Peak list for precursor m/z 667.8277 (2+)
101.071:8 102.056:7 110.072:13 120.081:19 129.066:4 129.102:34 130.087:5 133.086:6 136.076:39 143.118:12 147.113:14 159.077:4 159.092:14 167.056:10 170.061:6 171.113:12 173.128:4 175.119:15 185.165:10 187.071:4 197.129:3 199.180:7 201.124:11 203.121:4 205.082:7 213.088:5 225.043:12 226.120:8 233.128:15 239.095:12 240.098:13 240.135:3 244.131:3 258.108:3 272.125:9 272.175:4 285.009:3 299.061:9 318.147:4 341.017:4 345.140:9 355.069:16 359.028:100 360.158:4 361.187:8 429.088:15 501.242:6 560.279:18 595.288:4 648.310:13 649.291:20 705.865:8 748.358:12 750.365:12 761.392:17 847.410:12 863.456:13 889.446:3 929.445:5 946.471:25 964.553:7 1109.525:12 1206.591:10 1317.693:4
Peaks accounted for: 345.140 [y3] | 501.242 [y4] | 648.310 [y5] | 761.392 [y6] | 889.446 [y7] | 946.471 [y8] | 1109.525 [y9] | 1206.591 [y10] | 129.066 [b2] | 226.120 [b3] | 929.445 [y8-NH3] | 595.288 [y10-NH3^2] | 101.071 [a2] | 318.147 [internal GPY] | 120.081 [imm(F)] | 136.076 [imm(Y)]
Best candidate: AGPYGQIFRPDN
Estimated probability: 0.99
Competing matches: none
Chemical formula: C60H87N17O18
Calculated monoisotopic mass: 1333.6415 Da
Mass error: -0.5 ppm
Cleavages seen: 8 of 11
Protein match: Tubulin beta chain (TB927.1.2330, Q4GYY6)
Residues: 78-89
Species: Trypanosoma brucei
Observed mass: 1333.641 Da
Peptide ends: one end was not made by the enzyme
Residues the ladder does not order: A1-G2, P10-N12

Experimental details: Sample from Trypanosoma brucei. Experimental condition: material: cells; time: bloodstream form. Proteins were subjected to digestion with trypsin. Data acquired on Q Exactive. Note that fragments of known charge are reported as if singly charged.